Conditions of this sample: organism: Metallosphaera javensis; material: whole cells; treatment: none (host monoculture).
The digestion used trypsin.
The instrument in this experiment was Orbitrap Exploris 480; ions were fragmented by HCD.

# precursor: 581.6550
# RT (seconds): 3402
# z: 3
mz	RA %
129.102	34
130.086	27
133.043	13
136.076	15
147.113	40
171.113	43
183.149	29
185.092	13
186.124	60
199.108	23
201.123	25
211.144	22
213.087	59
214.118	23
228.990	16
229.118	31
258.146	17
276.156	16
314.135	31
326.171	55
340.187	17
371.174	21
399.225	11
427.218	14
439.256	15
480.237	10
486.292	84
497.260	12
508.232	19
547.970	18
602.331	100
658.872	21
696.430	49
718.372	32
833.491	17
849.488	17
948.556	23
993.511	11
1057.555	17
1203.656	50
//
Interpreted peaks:
  602.331 y10^2+
  486.292 y4
  213.087 internal PD
  326.171 internal PDL
  1203.656 y10
  696.430 y6
  171.113 a2
  147.113 y1
  129.102 y1-H2O
  718.372 internal PLC(+57.02)HPI
  314.135 b3
  229.118 internal DL
  183.149 internal LP-CO
  130.086 y1-NH3
  201.123 internal DL-CO
  199.108 b2
  211.144 internal LP
  658.872 y11^2+
  371.174 internal PLC(+57.02)
  508.232 internal PLC(+57.02)H
  547.970 y14^3+
  833.491 y7
  258.146 y2-H2O
  340.187 internal PLE
  276.156 y2
  439.256 internal PDLL
  427.218 b4
  185.092 internal PD-CO
  133.043 imm(C(cam))
  497.260 y8^2+
  993.511 y8
  399.225 a4
Assignment: TPDLLPLC(+57.02)HPIPLEK (very strong, 99%)
Elemental formula: C80H131N19O22S | Monoisotopic mass: 1741.9437 Da | Share of listed intensity explained: 84% | Measured neutral mass: 1741.943 Da | Order not shown by the fragments: P6-L7, P10-I11, P12-L13